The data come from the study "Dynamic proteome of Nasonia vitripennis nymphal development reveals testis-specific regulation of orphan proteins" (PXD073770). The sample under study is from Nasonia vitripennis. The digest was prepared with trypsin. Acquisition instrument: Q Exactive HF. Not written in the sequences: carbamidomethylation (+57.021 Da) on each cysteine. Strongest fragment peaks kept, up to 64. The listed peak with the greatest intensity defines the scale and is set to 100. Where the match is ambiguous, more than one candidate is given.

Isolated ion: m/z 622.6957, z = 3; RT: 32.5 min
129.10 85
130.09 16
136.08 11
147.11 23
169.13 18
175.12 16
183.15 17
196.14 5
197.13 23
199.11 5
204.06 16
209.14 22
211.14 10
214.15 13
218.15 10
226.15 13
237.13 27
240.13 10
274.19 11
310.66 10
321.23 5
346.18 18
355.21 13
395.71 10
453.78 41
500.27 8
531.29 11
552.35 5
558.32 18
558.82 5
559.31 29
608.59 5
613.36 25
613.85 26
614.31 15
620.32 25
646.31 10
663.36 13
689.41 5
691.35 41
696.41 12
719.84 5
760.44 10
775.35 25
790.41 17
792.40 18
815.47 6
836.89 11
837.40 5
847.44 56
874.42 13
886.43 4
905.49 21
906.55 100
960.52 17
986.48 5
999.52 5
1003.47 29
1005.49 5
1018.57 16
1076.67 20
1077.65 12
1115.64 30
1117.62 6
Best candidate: HVSPAGAAVGIPLNKVHAK (0.99)
Matched intensity: 55%; Cleavages seen: 10 of 18; Source protein: Bifunctional purine biosynthesis protein ATIC (100116524, A0A7M7IVY6); Precursor neutral mass: 1865.065 Da; Order not fixed by the main ion series: H1-V2, S3-A7, P12-L13, N14-V16
Ion assignments:
129.10 y(1)-H2O
130.09 y(1)-NH3
147.11 y(1)
183.15 int. IP-CO
209.14 a(2)
211.14 int. IP
218.15 y(2)
237.13 b(2)
310.66 b(7)^2+
346.18 b(8)^2+
355.21 y(3)
395.71 b(9)^2+
453.78 y(8)^2+
552.35 int. PLNKV
620.32 b(7)
663.36 a(8)
689.41 int. PLNKVH
691.35 b(8)
696.41 y(6)
790.41 b(9)
815.47 y(17)^2+
847.44 b(10)
906.55 y(8)
960.52 b(11)
1076.67 y(10)